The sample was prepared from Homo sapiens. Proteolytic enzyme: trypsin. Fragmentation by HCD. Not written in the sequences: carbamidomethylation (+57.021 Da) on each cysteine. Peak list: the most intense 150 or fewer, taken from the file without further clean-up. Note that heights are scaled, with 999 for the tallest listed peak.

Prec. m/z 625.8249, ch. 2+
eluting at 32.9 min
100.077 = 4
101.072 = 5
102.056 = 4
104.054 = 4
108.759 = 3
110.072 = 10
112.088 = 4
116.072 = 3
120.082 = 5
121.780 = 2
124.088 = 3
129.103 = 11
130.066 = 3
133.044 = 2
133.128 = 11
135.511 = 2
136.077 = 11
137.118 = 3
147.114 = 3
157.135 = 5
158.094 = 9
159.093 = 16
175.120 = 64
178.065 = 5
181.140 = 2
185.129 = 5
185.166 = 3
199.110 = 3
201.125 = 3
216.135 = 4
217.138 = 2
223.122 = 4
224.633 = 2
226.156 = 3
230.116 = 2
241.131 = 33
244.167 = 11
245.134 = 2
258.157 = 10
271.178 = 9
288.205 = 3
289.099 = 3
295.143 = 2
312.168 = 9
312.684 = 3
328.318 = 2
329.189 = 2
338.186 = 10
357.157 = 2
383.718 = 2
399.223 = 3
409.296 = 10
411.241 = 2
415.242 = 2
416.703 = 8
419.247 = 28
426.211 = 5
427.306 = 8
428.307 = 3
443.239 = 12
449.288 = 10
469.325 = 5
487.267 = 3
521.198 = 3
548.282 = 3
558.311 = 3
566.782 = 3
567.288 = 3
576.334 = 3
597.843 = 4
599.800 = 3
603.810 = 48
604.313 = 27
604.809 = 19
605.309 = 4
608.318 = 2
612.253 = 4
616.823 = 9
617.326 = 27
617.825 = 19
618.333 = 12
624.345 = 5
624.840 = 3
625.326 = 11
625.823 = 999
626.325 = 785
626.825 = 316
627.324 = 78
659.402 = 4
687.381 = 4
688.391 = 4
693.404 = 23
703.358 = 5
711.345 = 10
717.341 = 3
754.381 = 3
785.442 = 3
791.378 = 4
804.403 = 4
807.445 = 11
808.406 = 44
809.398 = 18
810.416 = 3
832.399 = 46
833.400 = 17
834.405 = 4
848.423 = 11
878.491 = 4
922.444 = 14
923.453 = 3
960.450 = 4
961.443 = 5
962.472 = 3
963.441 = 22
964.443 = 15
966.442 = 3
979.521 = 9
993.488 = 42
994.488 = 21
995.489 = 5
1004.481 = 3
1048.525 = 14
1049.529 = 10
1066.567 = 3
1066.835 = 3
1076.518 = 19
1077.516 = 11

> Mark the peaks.
102.06,immonium E
104.05,immonium M
112.09,immonium R-NH3
136.08,immonium Y
158.09,y1-NH3
175.12,y1
217.14,MI-CO internal
241.13,b2-NH3
245.13,MI internal
258.16,b2
271.18,y2-NH3
288.21,y2
312.17,b3-NH3
415.24,a4
416.70,b7(2+)
419.25,y3
426.21,b4-NH3
443.24,b4
548.28,y4
566.78,y9-NH3(2+)
567.29,y9-NH3(2+) iso1
616.82,parent-H2O(2+)
625.82,parent(2+)
626.33,parent(2+) iso1
626.83,parent(2+) iso2
627.32,parent(2+) iso3
703.36,b6
711.35,y5
791.38,y6-NH3
804.40,a7
808.41,y6
832.40,b7
833.40,b7 iso1
834.41,b7 iso2
922.44,y7
923.45,y7 iso1
963.44,b8
964.44,b8 iso1
993.49,y8
994.49,y8 iso1
995.49,y8 iso2
1048.53,a9
1049.53,a9 iso1
1076.52,b9
1077.52,b9 iso1

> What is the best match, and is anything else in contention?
{"TRANPYEMIR": "very high, 99%"}